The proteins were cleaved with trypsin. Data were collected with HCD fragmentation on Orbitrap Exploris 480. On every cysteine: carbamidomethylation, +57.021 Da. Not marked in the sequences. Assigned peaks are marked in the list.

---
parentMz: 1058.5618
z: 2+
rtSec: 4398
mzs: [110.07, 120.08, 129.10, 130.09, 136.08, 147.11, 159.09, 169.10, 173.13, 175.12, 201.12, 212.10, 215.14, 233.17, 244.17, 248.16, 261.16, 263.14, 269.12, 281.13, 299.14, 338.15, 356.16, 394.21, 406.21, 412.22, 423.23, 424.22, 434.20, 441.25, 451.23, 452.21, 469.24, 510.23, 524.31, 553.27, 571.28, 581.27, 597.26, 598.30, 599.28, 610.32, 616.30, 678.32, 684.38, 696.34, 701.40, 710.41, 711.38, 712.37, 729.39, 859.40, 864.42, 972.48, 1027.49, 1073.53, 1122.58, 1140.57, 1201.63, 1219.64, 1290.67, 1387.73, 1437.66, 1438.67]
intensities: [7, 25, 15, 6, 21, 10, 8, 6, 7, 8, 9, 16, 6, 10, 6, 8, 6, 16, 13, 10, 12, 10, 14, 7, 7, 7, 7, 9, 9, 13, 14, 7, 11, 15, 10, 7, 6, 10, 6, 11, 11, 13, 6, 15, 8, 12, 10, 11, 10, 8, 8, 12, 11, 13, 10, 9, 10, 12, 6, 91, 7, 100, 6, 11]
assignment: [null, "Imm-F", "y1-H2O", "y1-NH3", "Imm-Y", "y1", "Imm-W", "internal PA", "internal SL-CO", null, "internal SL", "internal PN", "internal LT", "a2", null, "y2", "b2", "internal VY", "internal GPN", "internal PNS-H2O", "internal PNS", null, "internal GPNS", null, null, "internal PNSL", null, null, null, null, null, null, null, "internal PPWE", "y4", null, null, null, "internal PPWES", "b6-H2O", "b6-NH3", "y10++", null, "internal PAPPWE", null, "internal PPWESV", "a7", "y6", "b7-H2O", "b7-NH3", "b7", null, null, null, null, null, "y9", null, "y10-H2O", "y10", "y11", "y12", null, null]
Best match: FIGPNSLPAPPWESVYLTK [0.99]
Molecular formula: C102H150N22O27 | Theoretical neutral mass: 2115.1041 Da | Precursor error: +2.3 ppm | Matched intensity: 71% | Bonds covered: 9 of 18 | Peptide ends: one end was not made by the enzyme | Order not shown by the fragments: F1-I2, G3-L7, P11-E13, S14-V15, Y16-L17